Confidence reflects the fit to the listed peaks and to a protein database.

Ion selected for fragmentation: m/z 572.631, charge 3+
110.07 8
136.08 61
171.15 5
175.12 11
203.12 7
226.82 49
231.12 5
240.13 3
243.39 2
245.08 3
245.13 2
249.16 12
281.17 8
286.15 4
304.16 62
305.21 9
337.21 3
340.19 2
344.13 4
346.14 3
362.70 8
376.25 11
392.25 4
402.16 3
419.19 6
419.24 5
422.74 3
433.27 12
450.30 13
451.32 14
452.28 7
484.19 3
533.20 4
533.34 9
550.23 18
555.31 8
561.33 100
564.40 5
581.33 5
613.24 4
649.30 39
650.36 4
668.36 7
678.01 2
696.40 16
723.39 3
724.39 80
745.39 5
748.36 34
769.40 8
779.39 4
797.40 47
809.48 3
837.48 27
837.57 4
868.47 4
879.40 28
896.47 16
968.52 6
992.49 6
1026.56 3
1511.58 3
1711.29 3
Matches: {"[TMTpro]-AGQYLMVVMDER": "confident"}
Mods: a TMTpro tag on the N-terminus; Observed mass: 1714.871 Da
Fragment matches:
175.12,y1
304.16,y2
419.19,y3
550.23,y4
649.30,y5
748.36,y6
879.40,y7
992.49,y8
376.25,b1
433.27,b2
561.33,b3
724.39,b4
837.48,b5
968.52,b6
286.15,y2-H2O
402.16,y3-NH3
533.20,y4-NH3
533.34,a3
696.40,a4
809.48,a5
203.12,int(MV-CO)
231.12,int(MV)
245.08,int(DE)
245.13,int(LM)
346.14,int(VMD)
136.08,immonium Y
305.21,cleaved tag

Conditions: Proteins were subjected to digestion with trypsin. Acquisition was done on Orbitrap Fusion Lumos.